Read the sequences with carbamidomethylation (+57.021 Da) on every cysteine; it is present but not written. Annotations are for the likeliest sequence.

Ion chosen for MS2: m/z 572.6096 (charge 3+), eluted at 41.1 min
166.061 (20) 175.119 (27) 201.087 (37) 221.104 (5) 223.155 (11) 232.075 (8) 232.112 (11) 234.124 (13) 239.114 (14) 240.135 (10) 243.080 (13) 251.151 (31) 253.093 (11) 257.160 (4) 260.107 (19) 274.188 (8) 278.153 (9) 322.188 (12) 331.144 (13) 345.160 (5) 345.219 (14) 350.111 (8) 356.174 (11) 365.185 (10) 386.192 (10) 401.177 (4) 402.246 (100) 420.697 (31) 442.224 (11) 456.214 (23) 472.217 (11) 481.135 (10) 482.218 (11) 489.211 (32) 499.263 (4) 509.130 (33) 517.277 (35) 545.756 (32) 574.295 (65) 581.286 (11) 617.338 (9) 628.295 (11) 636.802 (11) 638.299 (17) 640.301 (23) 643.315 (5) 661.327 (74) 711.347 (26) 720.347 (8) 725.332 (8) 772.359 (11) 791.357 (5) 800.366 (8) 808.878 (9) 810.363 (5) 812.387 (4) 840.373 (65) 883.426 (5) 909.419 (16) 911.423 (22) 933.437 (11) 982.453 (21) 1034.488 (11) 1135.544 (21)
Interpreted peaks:
  175.119 y1
  274.188 y2
  402.246 y4
  517.277 y5
  574.295 y6
  661.327 y7
  933.437 y10
  1034.488 y11
  1135.544 y12
  636.802 y13++
  808.878 y16++
  260.107 b2
  331.144 b3
  581.286 b5
  257.160 y2-NH3
  643.315 y7-H2O
  772.359 y8-NH3
  386.192 y8-H2O++
  628.295 y13-NH3++
  720.347 y15-NH3++
  800.366 y16-NH3++
  909.419 b9-H2O
  232.112 a2
  221.104 int HT-H2O
  223.155 int IH-CO
  232.075 int CA
  239.114 int HT
  251.151 int IH
  322.188 int AIH
  345.160 int CAI
  482.218 int CAIH
Interpretation: VCAIHTTGSQSGN[+0.9840]GAVR 99%
Modifications: deamidation on N13 | Formula: C68H114N24O26S | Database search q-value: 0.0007 | Source protein: Serine protease (SPO2645, Q5LQ51) | Protein positions: 295-311 | Stretches of unproven order: G8-Q10, G14-A15

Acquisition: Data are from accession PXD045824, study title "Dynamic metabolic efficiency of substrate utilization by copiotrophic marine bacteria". Organisms in this study: Alteromonas macleodii and Ruegeria pomeroyi DSS-3. Experimental condition: strain: DSS-3; material: cells; medium: acetate. Peptides were generated by digestion with trypsin. Measured on Orbitrap Fusion.